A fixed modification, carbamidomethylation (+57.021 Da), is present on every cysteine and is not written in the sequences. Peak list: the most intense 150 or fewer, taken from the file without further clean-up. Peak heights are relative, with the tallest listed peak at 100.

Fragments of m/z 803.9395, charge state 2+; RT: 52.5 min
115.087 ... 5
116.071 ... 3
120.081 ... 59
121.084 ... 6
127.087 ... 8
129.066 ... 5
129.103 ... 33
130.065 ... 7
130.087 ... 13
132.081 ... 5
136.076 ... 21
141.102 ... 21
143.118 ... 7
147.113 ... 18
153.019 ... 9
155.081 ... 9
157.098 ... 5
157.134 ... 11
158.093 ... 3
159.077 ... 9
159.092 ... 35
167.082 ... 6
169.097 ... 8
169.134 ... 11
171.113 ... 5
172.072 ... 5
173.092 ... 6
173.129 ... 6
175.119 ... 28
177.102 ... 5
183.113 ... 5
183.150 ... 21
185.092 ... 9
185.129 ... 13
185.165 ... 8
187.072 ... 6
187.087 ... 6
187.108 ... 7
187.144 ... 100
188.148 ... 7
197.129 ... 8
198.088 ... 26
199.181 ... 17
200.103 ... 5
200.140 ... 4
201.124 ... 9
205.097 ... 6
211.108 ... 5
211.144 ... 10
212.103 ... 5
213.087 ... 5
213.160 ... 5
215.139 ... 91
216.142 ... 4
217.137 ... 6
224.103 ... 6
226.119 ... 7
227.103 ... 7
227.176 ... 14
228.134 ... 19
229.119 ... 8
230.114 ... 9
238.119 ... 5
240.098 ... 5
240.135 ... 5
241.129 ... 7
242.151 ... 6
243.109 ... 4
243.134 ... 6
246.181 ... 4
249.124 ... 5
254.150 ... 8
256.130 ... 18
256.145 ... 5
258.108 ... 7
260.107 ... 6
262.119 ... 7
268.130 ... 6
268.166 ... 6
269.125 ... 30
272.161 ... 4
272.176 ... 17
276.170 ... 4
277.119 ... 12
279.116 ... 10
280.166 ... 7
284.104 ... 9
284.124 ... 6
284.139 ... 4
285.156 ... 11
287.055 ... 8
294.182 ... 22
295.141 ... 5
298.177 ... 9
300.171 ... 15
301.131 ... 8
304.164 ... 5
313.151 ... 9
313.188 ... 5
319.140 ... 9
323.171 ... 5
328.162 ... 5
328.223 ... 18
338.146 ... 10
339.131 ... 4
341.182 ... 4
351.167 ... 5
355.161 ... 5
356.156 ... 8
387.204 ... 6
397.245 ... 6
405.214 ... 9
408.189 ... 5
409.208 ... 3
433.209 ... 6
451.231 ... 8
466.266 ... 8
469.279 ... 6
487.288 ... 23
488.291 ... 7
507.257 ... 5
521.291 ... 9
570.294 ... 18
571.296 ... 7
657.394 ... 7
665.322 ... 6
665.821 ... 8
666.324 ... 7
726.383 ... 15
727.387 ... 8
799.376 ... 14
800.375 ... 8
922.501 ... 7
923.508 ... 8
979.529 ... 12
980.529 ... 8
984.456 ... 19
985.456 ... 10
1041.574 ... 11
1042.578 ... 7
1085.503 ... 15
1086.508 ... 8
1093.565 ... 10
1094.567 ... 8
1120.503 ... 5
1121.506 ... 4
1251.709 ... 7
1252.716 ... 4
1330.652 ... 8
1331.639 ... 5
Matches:
1. TILWNGPVGVFEFK: 0.99
Monoisotopic mass: 1605.8555 Da | Precursor error: +5.6 ppm | Explained intensity: 36% | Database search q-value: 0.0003 | Residues the ladder does not order: T1-I2, P7-V8, G9-V10, F11-E12
Assignments: 120.081 immonium F, 121.084 immonium F iso1, 129.103 y1-H2O, 130.087 y1-NH3, 147.113 y1, 159.092 immonium W, 187.144 a2, 188.148 a2 iso1, 197.129 b2-H2O, 215.139 b2, 216.142 b2 iso1, 254.150 internal-GPV, 269.125 internal-NGP, 276.170 y2-H2O, 294.182 y2, 328.223 b3, 405.214 y3-H2O, 433.209 internal-GVFE, 570.294 y4, 571.296 y4 iso1, 726.383 y6, 727.387 y6 iso1, 922.501 y8, 923.508 y8 iso1, 979.529 y9, 980.529 y9 iso1, 1093.565 y10, 1094.567 y10 iso1
Likely interfering peptide: INGFVEPSLVSALTGQGYQFER/3 at m/z 804.75, with 175.119 y1, 228.134 b2, 285.156 b3, 304.164 y2, 451.231 y3, 799.376 y6, 984.456 y8, 1085.503 y9

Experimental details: Material from Vibrio anguillarum was analysed. Cultures in LB with 2% salt (LBs20) at 25°C harvested at several OD600 values or grown in M9va with salmon serum; pellet and secretome separated, bead homogenization, TCA precipitation, trypsin digestion, nanoLC-MS/MS on Ultimate 3000 with Q Exactive. Protein cleavage by trypsin. The mass spectrometer used was Q Exactive, with HCD as the fragmentation method.